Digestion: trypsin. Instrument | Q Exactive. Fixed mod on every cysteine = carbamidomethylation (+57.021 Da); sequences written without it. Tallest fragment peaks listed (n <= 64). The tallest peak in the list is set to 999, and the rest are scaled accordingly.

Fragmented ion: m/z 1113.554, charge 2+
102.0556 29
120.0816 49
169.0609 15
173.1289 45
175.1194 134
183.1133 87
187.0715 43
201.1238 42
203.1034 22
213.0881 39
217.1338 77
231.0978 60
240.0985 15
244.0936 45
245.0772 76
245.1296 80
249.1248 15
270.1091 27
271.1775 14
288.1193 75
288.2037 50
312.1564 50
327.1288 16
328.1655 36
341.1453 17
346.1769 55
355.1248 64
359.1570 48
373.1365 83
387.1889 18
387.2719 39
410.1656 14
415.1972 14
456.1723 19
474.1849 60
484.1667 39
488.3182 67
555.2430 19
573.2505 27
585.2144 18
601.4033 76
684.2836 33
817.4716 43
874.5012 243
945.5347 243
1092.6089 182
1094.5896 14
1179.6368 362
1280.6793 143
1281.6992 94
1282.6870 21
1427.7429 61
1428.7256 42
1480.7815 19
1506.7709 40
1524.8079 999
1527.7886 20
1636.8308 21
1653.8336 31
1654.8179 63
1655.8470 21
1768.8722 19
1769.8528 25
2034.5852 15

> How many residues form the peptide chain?
The peptide has 21 residues.

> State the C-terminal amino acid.
Arginine [R].

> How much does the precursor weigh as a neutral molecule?
2225.093 Da, which is the difference m/z − 1.00728 multiplied by 2.

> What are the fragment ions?
y1 175.1194
y2 288.2037
y3 387.2719
y4 488.3182
y5 601.4033
y7 817.4716
y8 874.5012
y9 945.5347
y10 1092.6089
y11 1179.6368
y12 1280.6793
y13 1427.7429
y14 1524.8079
y15 1653.8336
y16 1768.8722
b2 201.1238
b4 387.1889
b6 573.2505
y2-NH3 271.1775
y15-NH3 1636.8308
b2-H2O 183.1133
b3-H2O 312.1564
b6-H2O 555.2430
b7-H2O 684.2836
a2 173.1289
int. EG-H2O 169.0609
int. EG 187.0715
int. TE-CO 203.1034
int. TE-H2O 213.0881
int. PF-CO 217.1338
int. TE 231.0978
int. GAD 244.0936
int. DE 245.0772
int. PF 245.1296
int. FT 249.1248
int. TEG-H2O 270.1091
int. TEG 288.1193
int. PFT-H2O 328.1655
int. PFT 346.1769
int. TEGA 359.1570
int. EGAD 373.1365
immonium E 102.0556
immonium F 120.0816

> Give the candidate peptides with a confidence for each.
VTEGADEPFTSFAGSEITVIR 0.99

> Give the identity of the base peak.
The ion y14 gives the peak at m/z 1524.8079; it corresponds to the last 14 residues (PFTSFAGSEITVIR), charge 1+.

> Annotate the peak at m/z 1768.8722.
At m/z 1768.8722 the ion is y16, which denotes the last 16 residues (DEPFTSFAGSEITVIR), charge 1+.

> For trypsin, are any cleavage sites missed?
None.